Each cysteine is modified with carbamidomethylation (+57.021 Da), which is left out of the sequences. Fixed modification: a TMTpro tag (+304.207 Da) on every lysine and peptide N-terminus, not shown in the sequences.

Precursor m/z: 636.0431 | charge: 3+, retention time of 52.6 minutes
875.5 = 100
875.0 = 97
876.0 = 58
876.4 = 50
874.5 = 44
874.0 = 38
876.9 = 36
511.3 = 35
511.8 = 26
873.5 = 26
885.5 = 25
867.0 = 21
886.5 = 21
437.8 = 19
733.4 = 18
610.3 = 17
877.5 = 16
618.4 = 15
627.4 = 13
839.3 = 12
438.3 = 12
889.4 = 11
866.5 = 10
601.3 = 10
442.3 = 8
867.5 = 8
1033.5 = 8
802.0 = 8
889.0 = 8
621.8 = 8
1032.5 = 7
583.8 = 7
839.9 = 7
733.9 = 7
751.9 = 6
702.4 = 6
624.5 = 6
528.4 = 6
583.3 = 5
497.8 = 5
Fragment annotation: 885.5 [y8], 1032.5 [y9], 733.4 [y10²⁺], 442.3 [b1], 874.5 [b2], 437.8 [b2²⁺], 511.3 [b3²⁺], 802.0 [b9²⁺], 867.0 [b10²⁺]
Assignment: HKFPGVQVTER (firm)
Elemental formula: C74[13C]14H142N20[15N]4O22; Theoretical neutral mass: 1905.1082 Da; Cleavages seen: 5 of 10; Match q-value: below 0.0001; Species: Streptomyces formicae; Precursor neutral mass: 1905.107 Da; Stretches of unproven order: P4-T9

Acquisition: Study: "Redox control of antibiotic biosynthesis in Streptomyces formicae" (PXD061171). Organism of origin: Streptomyces formicae. Recorded for this sample: material: whole-cell biomass; medium: SFM agar; time: 5 days growth. For digestion, trypsin was used. Fragmentation was carried out by CID, with Orbitrap Eclipse as the instrument. MS2 resolution: low (0.5 m/z tolerance).